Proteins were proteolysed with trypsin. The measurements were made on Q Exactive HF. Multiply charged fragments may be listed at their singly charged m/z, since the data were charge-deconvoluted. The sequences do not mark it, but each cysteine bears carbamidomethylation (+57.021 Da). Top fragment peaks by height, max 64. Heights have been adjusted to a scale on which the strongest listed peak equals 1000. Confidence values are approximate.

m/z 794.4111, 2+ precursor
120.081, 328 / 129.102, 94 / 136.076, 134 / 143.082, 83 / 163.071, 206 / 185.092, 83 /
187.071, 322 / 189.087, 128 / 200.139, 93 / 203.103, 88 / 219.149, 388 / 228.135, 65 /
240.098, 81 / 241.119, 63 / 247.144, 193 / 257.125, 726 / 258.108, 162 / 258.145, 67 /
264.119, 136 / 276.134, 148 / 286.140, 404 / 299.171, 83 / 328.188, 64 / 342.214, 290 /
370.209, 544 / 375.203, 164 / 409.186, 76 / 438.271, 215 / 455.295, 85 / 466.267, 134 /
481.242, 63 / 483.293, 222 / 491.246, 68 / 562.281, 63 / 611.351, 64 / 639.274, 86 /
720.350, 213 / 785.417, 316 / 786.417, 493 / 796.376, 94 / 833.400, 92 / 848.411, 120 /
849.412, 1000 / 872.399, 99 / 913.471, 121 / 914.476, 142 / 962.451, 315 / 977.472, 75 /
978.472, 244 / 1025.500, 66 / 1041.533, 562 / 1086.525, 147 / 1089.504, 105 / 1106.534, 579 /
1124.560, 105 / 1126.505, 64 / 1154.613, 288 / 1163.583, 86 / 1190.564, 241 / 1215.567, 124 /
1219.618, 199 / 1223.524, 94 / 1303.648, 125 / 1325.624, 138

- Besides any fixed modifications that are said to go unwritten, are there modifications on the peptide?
  Yes, the peptide is modified: oxidation on M13.

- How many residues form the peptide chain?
  Number of residues: 14.

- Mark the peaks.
  * 409.186 = y3
* 639.274 = y5
* 849.412 = y7
* 977.472 = y8
* 143.082 = b2
* 257.125 = b3
* 370.209 = b4
* 483.293 = b5
* 611.351 = b6
* 785.417 = y7-CH4SO
* 913.471 = y8-CH4SO
* 1041.533 = y9-CH4SO
* 1154.613 = y10-CH4SO
* 240.098 = b3-NH3
* 466.267 = b5-NH3
* 342.214 = a4
* 455.295 = a5
* 299.171 = int. ANL

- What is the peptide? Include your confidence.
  {"AANLLQQPLTESM[Oxidation]R": "99%"}

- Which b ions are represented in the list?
  b2, b3, b4, b5 and b6.

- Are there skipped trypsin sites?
  There are none.